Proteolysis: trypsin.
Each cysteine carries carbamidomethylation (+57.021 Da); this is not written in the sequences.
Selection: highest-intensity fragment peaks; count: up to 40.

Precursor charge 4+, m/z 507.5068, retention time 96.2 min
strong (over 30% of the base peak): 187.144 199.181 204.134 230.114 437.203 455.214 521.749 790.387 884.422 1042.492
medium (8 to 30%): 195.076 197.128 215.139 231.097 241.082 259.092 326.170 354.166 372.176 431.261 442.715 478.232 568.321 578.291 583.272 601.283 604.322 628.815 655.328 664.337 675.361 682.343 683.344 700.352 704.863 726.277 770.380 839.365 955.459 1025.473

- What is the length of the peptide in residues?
  Its length is 19 residues.

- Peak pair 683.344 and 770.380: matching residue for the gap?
  Taking the difference yields 87.036, in agreement with serine (S), residue mass 87.032.

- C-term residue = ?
  Lysine, written K.

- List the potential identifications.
  1. EEITQVATISANSDHNIGK | 99%

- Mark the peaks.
  187.144: internal-IT-CO | 1042.492: y10 | 521.749: y10++ | 230.114: internal-TQ | 884.422: y8 | 455.214: b4-H2O | 204.134: y2 | 601.283: b5 | 770.380: y7 | 568.321: y5 | 583.272: b5-H2O | 578.291: y11++ | 259.092: b2 | 655.328: y13-H2O++ | 955.459: y9 | 215.139: internal-IT | 628.815: y12++ | 478.232: y9++ | 241.082: b2-H2O | 683.344: y6 | 442.715: y8++ | 354.166: b3-H2O | 700.352: b6 | 682.343: b6-H2O | 431.261: y4 | 372.176: b3 | 664.337: y13++ | 1025.473: y10-NH3 | 197.128: internal-IT-H2O | 231.097: a2 | 704.863: y14-H2O++

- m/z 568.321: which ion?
  What appears at m/z 568.321 is y5, namely the last 5 residues (HNIGK), charge 1+.

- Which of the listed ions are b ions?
  b2, b3, b5 and b6.